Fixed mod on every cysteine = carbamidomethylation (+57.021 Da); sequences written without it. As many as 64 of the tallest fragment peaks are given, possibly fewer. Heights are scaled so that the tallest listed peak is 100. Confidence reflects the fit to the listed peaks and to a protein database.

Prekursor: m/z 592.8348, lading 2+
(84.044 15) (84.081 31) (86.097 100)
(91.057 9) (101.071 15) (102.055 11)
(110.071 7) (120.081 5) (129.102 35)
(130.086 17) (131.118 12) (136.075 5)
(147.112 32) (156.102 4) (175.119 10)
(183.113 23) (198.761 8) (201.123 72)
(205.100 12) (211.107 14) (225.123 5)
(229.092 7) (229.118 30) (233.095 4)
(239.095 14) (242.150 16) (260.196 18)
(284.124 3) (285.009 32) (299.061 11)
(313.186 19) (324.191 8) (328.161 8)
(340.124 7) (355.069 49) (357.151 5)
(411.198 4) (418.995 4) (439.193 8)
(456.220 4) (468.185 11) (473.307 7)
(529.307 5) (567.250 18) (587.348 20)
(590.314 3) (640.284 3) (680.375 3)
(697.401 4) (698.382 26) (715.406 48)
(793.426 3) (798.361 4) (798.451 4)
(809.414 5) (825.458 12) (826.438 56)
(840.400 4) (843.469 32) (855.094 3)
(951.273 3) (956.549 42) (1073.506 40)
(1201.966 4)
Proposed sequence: EVLQQNNVLK
Match probability: 99%
Mods: none
Molecular formula: C51H89N15O17
Bond coverage: 7 of 9
Neutral mass: 1183.655 Da
Order not fixed by the main ion series: E1-V2, N7-V8
Explained peaks: {"immonium E-H2O": 84.04, "immonium K-NH3": 84.08, "immonium L/I": 86.10, "immonium Q": 101.07, "a1": 102.06, "y1-H2O": 129.10, "y1-NH3": 130.09, "y1": 147.11, "a2": 201.12, "b2-H2O": 211.11, "int. NN": 229.09, "b2": 229.12, "int. LQ": 242.15, "y2": 260.20, "b3-H2O": 324.19, "int. NNV": 328.16, "int. QNN": 357.15, "int. QNNV": 456.22, "y4": 473.31, "y5": 587.35, "y6-NH3": 698.38, "y6": 715.41, "y7-NH3": 826.44, "y7": 843.47, "y8": 956.55}

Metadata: The origin of the sample is Schistosoma mansoni. Sample details: material: esophageal fragment of adult worm; time: adult, 45 days after mouse infection. Digestion of the proteins employed trypsin. Spectrometer: Q Exactive HF.